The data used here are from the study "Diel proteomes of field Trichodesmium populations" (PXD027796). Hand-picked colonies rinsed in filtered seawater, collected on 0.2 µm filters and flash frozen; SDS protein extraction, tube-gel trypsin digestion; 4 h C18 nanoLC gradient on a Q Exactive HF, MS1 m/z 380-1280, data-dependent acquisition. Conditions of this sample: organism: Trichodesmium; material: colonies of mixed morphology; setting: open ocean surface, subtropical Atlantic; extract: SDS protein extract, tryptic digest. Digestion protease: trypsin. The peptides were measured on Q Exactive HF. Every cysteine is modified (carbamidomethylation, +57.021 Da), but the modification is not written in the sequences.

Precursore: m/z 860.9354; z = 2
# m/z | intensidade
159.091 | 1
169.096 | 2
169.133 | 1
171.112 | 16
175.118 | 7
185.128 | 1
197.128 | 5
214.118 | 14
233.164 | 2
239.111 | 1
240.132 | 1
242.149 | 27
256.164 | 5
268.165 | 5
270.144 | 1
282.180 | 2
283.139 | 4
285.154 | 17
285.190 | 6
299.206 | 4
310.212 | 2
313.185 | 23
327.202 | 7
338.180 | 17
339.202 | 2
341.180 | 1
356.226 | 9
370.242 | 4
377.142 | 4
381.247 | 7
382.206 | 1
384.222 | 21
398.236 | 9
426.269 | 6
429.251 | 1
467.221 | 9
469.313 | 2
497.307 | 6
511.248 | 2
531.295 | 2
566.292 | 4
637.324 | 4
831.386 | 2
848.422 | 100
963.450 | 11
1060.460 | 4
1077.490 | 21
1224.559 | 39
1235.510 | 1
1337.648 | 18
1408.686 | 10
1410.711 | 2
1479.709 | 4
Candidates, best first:
1) AVAAALFNDPNAVEYR - 0.99
Mods: none; Chemical formula: C77H117N21O24; Neutral mass: 1719.856 Da; Stretches of unproven order: A1-V2, P10-N11
Assigned peaks: {"171.112": "b2", "175.118": "y1", "185.128": "AL internal", "214.118": "AAA internal", "242.149": "b3", "256.164": "AAL internal", "283.139": "PNA internal", "285.154": "NAV internal", "285.190": "a4", "313.185": "b4", "327.202": "AAAL internal", "338.180": "y2", "356.226": "a5", "377.142": "FND internal", "382.206": "PNAV internal", "384.222": "b5", "467.221": "y3", "469.313": "a6", "497.307": "b6", "511.248": "PNAVE internal", "566.292": "y4", "637.324": "y5", "831.386": "y7-NH3", "848.422": "y7", "963.450": "y8", "1060.460": "y9-NH3", "1077.490": "y9", "1224.559": "y10", "1337.648": "y11", "1408.686": "y12", "1479.709": "y13"}